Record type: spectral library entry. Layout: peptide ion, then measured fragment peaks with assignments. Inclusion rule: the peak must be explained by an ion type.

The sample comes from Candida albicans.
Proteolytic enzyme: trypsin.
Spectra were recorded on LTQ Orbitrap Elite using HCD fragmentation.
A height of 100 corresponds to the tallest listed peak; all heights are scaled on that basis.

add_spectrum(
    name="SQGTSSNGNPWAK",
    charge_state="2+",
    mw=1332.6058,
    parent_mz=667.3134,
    ms2=[(101.072,14,"immonium Q"),(129.103,43,"y1-H2O"),(130.087,26,"y1-NH3"),(147.114,41,"y1"),(159.091,11,"immonium W"),(198.088,10,"b2-H2O"),(199.072,24,"b2-NH3"),(216.099,100,"b2"),(218.151,26,"y2"),(256.093,9,"b3-NH3"),(273.120,24,"b3"),(355.179,12,"int. PWA"),(404.232,11,"y3"),(501.285,83,"y4"),(672.352,17,"y6"),(786.396,19,"y7"),(873.426,26,"y8"),(960.456,30,"y9"),(1061.501,20,"y10"),(1100.516,8,"y11-H2O"),(1101.504,10,"y11-NH3"),(1118.529,64,"y11")]
)
Certainty: secure, 99%

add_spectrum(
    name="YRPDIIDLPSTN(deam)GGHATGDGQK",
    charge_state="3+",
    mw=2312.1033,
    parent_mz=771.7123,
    ms2=[(101.072,11,"immonium Q"),(110.072,45,"immonium H"),(129.103,40,"y1-H2O"),(130.087,21,"y1-NH3"),(136.077,27,"immonium Y"),(147.114,32,"y1"),(185.093,10,"int. PS"),(201.125,7,"int. DI-CO"),(229.120,10,"int. DI"),(315.168,7,"y3-NH3"),(320.173,15,"b2"),(332.195,19,"y3"),(407.199,9,"y8^2"),(437.230,10,"b7^2"),(464.221,14,"y10^2"),(532.255,21,"b4"),(577.303,8,"b10-NH3^2"),(605.293,13,"y6"),(645.341,24,"b5"),(664.301,27,"y14^2"),(676.329,18,"y7"),(873.451,100,"b7"),(927.434,13,"y10"),(986.537,46,"b8"),(1143.512,8,"y12"),(1230.554,11,"y13"),(1327.605,17,"y14"),(1386.698,9,"b12")]
)
Certainty: secure, 99%

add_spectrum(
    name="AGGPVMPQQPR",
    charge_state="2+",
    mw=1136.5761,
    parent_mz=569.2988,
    ms2=[(101.072,7,"a2"),(112.088,7,"immonium R-NH3"),(129.067,6,"b2"),(175.120,17,"y1"),(186.088,4,"b3"),(212.104,6,"int. GGP"),(254.151,11,"int. GPV"),(272.173,10,"y2"),(283.142,6,"b4"),(311.173,5,"int. GGPV"),(354.178,6,"int. PQQ"),(354.216,12,"a5"),(382.212,8,"b5"),(625.345,100,"y5"),(756.385,33,"y6"),(855.456,10,"y7")]
)
Certainty: secure, 99%

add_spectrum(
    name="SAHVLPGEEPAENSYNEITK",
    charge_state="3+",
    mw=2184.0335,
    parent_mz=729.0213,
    ms2=[(102.056,38,"immonium E"),(110.072,40,"immonium H"),(129.103,100,"y1-H2O"),(130.087,40,"y1-NH3"),(136.076,43,"immonium Y"),(147.114,67,"y1"),(159.077,13,"b2"),(248.162,23,"y2"),(296.136,28,"b3"),(298.143,14,"int. EPA"),(395.205,40,"b4"),(508.292,47,"b5"),(633.309,17,"y11^2"),(791.415,12,"b8"),(854.430,13,"y7"),(920.454,26,"b9"),(1097.518,16,"y9"),(1168.554,11,"y10")]
)
Certainty: secure, 99%

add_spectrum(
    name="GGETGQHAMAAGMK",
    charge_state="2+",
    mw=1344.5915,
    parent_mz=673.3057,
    ms2=[(101.072,12,"immonium Q"),(102.056,33,"immonium E"),(104.054,30,"immonium M"),(110.072,59,"immonium H"),(115.051,24,"b2"),(129.103,94,"y1-H2O"),(130.087,69,"y1-NH3"),(147.114,100,"y1"),(244.094,26,"b3"),(278.155,24,"y2"),(335.177,34,"y3"),(345.142,14,"b4"),(406.215,21,"y4"),(408.698,10,"y8^2"),(477.253,27,"y5"),(501.240,10,"y10^2"),(551.763,21,"y11^2"),(608.297,27,"y6"),(639.288,12,"a7"),(664.302,14,"precursor-H2O^2"),(667.290,20,"b7"),(679.329,39,"y7"),(738.322,20,"b8"),(799.369,10,"y8-NH3"),(816.390,46,"y8"),(869.360,15,"b9"),(940.390,12,"b10"),(1001.470,25,"y10"),(1068.456,22,"b12")]
)
Certainty: secure, 99%